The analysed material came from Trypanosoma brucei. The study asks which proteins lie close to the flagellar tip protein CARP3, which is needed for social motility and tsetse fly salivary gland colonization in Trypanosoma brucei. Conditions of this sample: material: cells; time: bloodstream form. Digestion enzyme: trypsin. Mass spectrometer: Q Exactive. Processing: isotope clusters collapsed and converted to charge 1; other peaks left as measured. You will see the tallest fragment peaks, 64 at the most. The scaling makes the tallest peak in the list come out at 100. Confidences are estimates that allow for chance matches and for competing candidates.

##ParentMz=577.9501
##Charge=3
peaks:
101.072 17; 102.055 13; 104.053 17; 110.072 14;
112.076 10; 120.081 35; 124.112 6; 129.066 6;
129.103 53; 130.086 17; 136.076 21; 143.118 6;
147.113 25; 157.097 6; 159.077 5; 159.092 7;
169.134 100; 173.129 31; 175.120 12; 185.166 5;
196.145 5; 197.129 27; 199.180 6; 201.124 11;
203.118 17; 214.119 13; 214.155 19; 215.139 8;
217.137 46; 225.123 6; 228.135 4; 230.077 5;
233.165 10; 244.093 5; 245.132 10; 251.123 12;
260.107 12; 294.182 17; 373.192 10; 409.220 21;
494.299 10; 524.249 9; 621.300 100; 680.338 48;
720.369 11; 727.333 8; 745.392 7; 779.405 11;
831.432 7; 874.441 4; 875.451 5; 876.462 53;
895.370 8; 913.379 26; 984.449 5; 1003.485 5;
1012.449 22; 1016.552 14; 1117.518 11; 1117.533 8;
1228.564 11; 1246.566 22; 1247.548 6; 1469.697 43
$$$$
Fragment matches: {"147.113": "y1 +K", "294.182": "y2 +F", "494.299": "y4 +SL", "745.392": "y6 +NH", "874.441": "y7 +E", "1003.485": "y8 +E", "1117.533": "y9 +N", "1246.566": "y10 +E", "680.338": "y11²⁺ +I", "245.132": "b2 +LM", "373.192": "b3 +Q", "129.103": "y1-H2O", "130.086": "y1-NH3", "1228.564": "y10-H2O", "1469.697": "y12-H2O", "217.137": "a2", "101.072": "imm. Q", "102.055": "imm. E", "104.053": "imm. M", "110.072": "imm. H", "120.081": "imm. F", "875.451": "y7 13C"}
Top hit: LMQIENEENHSLFK (prob. 99%)
Protein's organism: Trypanosoma brucei | Residues whose order the peaks leave open: L1-M2, N9-H10, S11-L12